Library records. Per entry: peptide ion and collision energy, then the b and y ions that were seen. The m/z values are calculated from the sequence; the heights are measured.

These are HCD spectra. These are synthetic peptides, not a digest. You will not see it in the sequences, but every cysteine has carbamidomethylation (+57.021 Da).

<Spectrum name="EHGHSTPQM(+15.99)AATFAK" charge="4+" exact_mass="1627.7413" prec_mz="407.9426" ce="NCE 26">
<masses>147.113 218.150 231.098 267.109 292.132 325.138 341.143 365.218 373.664 437.694 461.189 466.266 511.211 537.303 546.730 608.340 649.269 755.376 874.380</masses>
<heights>13 25 2 2 15 3 18 15 10 100 3 57 27 42 6 27 15 3 3</heights>
<assignment>"y1" "y2" "b4++" "b2" "b8+++" "b6++" "b9+++" "y3" "b7++" "b8++" "b4" "y4" "b9++" "y5" "b10++" "y6" "b6" "y7" "b8"</assignment>
</Spectrum>

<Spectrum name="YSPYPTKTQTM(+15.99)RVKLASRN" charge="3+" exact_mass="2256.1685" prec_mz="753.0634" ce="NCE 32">
<masses>251.103 348.155 511.219 560.315 596.335 660.364 688.410 710.888 774.936 787.478 825.459 873.986 955.517 1004.044 1047.560</masses>
<heights>12 7 2 2 1 2 1 9 7 2 11 100 11 24 2</heights>
<assignment>"b2" "b3" "b4" "y5" "y10++" "y11++" "y6" "y12++" "y13++" "y7" "y14++" "y15++" "y16++" "y17++" "y18++"</assignment>
</Spectrum>

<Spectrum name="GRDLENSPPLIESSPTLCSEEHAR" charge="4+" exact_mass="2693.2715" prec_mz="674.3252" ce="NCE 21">
<masses>386.683 435.209 483.736 539.251 540.278 571.283 596.820 600.277 609.297 641.647 643.793 661.341 670.658 685.326 687.309 704.857 728.332 751.831 772.358 808.373 864.915 888.363 913.441 961.967 1079.548 1199.547</masses>
<heights>6 9 8 3 9 2 8 11 4 100 6 5 1 5 15 1 1 26 45 22 8 2 41 8 5 1</heights>
<assignment>"b7++" "b8++" "b9++" "y14+++" "b10++" "b5" "b11++" "y10++" "y16+++" "y17+++" "y11++" "b12++" "y18+++" "b6" "y12++" "b13++" "y6" "y13++" "b7" "y14++" "y15++" "y7" "y16++" "y17++" "b10" "y10"</assignment>
</Spectrum>

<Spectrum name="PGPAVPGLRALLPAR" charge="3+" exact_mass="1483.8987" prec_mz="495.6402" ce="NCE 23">
<masses>155.081 175.119 323.171 422.240 532.340 581.875 617.393 655.901 665.919 694.430</masses>
<heights>16 1 7 15 66 18 15 1 76 100</heights>
<assignment>"b2" "y1" "b4" "b5" "y10++" "y11++" "y12++" "b14++" "y13++" "y14++"</assignment>
</Spectrum>

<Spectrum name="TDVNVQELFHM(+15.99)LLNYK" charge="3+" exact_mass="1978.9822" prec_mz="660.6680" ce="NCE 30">
<masses>147.113 217.082 310.176 316.150 424.219 430.193 467.744 529.262 537.303 541.279 597.821 650.387 662.342 726.371 775.905 797.423 832.927 882.461 899.447 934.482 939.975 1081.550 1194.634 1323.677 1451.735</masses>
<heights>15 100 23 17 27 18 8 8 13 8 7 10 16 32 37 14 56 32 3 20 10 16 8 7 3</heights>
<assignment>"y1" "b2" "y2" "b3" "y3" "b4" "y7++" "b5" "y4" "y8++" "y9++" "y5" "y10++" "y11++" "y12++" "y6" "y13++" "y14++" "b8" "y7" "y15++" "y8" "y9" "y10" "y11"</assignment>
</Spectrum>

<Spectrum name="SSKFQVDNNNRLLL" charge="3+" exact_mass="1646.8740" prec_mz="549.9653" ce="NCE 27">
<masses>132.102 175.071 245.186 289.650 303.166 339.184 371.732 396.698 428.754 450.235 453.719 510.741 514.371 535.801 578.293 628.414 645.813 677.362 702.355 737.412 742.457 758.897 780.928 792.389 856.500 906.432 971.527 1070.595</masses>
<heights>69 8 25 9 6 5 2 13 1 6 2 4 9 1 32 23 62 14 100 9 19 56 3 11 22 3 16 2</heights>
<assignment>"y1" "b2" "y2" "b5++" "b3" "b6++" "y6++" "b7++" "y7++" "b4" "b8++" "b9++" "y4" "y9++" "b5" "y5" "b11++" "b6" "b12++" "y12++" "y6" "b13++" "y13++" "b7" "y7" "b8" "y8" "y9"</assignment>
</Spectrum>

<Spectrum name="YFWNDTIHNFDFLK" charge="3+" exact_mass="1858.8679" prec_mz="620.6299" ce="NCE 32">
<masses>147.113 260.197 311.139 407.265 460.735 522.292 567.801 625.314 669.361 682.336 775.375 783.404 848.910 920.462 1033.547 1134.594 1249.621 1363.664</masses>
<heights>58 30 27 36 24 9 12 21 18 64 100 39 27 67 18 15 18 18</heights>
<assignment>"y1" "y2" "b2" "y3" "y7++" "y4" "y9++" "y10++" "y5" "y11++" "y12++" "y6" "y13++" "y7" "y8" "y9" "y10" "y11"</assignment>
</Spectrum>